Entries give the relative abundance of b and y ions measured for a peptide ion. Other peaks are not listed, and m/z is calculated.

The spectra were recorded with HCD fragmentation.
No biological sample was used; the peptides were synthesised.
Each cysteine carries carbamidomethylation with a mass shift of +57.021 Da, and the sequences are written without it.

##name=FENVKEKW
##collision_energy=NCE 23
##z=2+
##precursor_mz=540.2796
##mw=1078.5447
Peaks
205.097(73) = y1+
277.118(61) = b2+
333.192(16) = y2+
391.161(25) = b3+
402.224(46) = y6++
438.235(31) = b7++
462.235(31) = y3+
466.745(29) = y7++
490.230(24) = b4+
590.330(41) = y4+
618.325(7) = b5+
689.398(20) = y5+
747.367(28) = b6+
803.441(100) = y6+
875.462(84) = b7+
932.484(14) = y7+

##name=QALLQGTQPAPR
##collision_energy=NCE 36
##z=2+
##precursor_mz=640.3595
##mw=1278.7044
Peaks
175.119(5) = y1+
200.103(36) = b2+
272.172(17) = y2+
313.187(49) = b3+
343.209(3) = y3+
426.271(4) = b4+
440.262(51) = y4+
568.320(10) = y5+
669.368(15) = y6+
726.389(100) = y7+
854.448(87) = y8+
967.532(63) = y9+
1080.616(37) = y10+
1151.653(6) = y11+

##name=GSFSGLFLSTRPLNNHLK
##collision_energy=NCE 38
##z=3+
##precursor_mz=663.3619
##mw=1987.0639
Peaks
145.061(42) = b2+
147.113(88) = y1+
260.197(74) = y2+
292.129(41) = b3+
379.161(15) = b4+
397.256(38) = y3+
418.243(5) = y7++
511.299(12) = y4+
546.817(6) = y9++
590.333(48) = y10++
625.342(23) = y5+
646.875(55) = y11++
720.410(100) = y12++
738.426(6) = y6+
776.952(24) = y13++
805.462(91) = y14++
835.478(56) = y7+
848.978(95) = y15++
921.487(9) = b17++
922.513(6) = y16++
991.580(9) = y8+
1092.627(14) = y9+
1179.659(52) = y10+
1292.743(24) = y11+
1439.812(17) = y12+

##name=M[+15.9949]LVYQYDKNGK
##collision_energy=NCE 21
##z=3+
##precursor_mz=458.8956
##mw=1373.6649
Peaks
147.113(2) = y1+
223.640(3) = y4++
261.127(14) = b2+
318.177(2) = y3+
360.195(11) = b3+
362.685(6) = y6++
426.714(8) = y7++
446.272(2) = y4+
508.246(64) = y8++
523.258(6) = b4+
557.780(100) = y9++
561.299(6) = y5+
614.322(23) = y10++
651.317(2) = b5+
724.362(9) = y6+
852.421(3) = y7+
1015.484(2) = y8+